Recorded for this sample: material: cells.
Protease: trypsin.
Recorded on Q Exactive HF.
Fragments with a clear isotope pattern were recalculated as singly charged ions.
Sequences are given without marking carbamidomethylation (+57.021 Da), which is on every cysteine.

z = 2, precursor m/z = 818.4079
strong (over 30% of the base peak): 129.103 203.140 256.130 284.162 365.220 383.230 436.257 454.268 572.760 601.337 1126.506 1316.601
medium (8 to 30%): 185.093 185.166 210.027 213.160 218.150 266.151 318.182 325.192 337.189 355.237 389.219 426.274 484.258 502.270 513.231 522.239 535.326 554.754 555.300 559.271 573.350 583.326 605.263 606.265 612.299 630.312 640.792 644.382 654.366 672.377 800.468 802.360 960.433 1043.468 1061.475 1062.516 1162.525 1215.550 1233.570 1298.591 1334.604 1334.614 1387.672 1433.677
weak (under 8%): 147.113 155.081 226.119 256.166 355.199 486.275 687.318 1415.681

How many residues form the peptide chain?
The peptide has 17 residues.

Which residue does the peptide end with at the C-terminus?
It is alanine (A).

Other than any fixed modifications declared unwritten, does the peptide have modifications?
Negative.

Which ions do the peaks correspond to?
203.140 y2 | 559.271 b5 | 630.312 b6 | 802.360 b8 | 960.433 b10 | 1061.475 b11 | 1162.525 b12 | 1233.570 b13 | 1334.604 b14 | 1433.677 b15 | 612.299 b6-H2O | 1043.468 b11-H2O | 522.239 b11-H2O²⁺ | 572.760 b12-H2O²⁺ | 1215.550 b13-H2O | 1316.601 b14-H2O | 1415.681 b15-H2O

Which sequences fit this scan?
KTDDVAGDGTTTATVLA
Probability: 0.99

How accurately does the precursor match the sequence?
Calculated m/z 818.4072 implies an error of +0.8 ppm.

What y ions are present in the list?
y2.

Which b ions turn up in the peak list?
b5, b6, b8, b10, b11, b12, b13, b14 and b15.